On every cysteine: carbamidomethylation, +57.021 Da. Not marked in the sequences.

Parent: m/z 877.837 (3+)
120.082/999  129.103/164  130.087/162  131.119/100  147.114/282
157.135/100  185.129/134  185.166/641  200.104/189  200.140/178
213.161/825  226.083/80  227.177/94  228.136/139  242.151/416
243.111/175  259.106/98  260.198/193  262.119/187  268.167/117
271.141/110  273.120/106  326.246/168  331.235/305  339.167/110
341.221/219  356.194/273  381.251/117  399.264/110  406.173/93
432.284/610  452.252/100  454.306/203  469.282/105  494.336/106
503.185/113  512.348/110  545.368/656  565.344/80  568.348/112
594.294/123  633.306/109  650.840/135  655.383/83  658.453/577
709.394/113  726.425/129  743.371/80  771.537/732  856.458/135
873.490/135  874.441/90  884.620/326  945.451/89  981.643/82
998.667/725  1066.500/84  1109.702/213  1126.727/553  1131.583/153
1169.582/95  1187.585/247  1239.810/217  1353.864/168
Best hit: IVLQNSAFSGNFNLQNLLILTAIK
Conf.: 0.99
Mods: none
Elemental formula: C121H199N31O34
Monoisotopic mass: 2630.4796 Da
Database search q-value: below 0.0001
Precursor neutral mass: 2630.489 Da
Residues whose order the peaks leave open: I1-V2, S9-N11
Fragment assignments: [(120.08, "imm(F)"), (129.10, "y1-H2O"), (130.09, "y1-NH3"), (147.11, "y1"), (157.14, "internal AI-CO"), (185.13, "internal AI"), (185.17, "a2"), (200.14, "internal NL-CO"), (213.16, "b2"), (227.18, "internal LL"), (228.14, "internal NL"), (242.15, "internal LQ"), (243.11, "internal QN"), (259.11, "internal SGN"), (260.20, "y2"), (262.12, "internal NF"), (273.12, "internal NSA"), (326.25, "b3"), (331.24, "y3"), (341.22, "internal VLQ"), (356.19, "internal LQN"), (399.26, "internal ILTA"), (406.17, "internal FSGN"), (432.28, "y4"), (454.31, "b4"), (469.28, "internal LQNL"), (545.37, "y5"), (568.35, "b5"), (655.38, "b6"), (658.45, "y6"), (709.39, "b7-NH3"), (726.43, "b7"), (771.54, "y7"), (856.46, "b8-NH3"), (873.49, "b8"), (884.62, "y8"), (981.64, "y9-NH3"), (998.67, "y9"), (1109.70, "y10-NH3"), (1126.73, "y10"), (1131.58, "b11"), (1239.81, "y11"), (1353.86, "y12")]

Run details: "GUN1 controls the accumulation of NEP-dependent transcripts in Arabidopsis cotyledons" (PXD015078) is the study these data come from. Organism: Arabidopsis thaliana. The sample: strain: Col-0; genotype: wild type; material: seedlings (cotyledons); treatment: none (no lincomycin); time: 6 days after sowing; extract: soluble protein fraction. The digest was prepared with trypsin. Spectra were acquired on Q Exactive.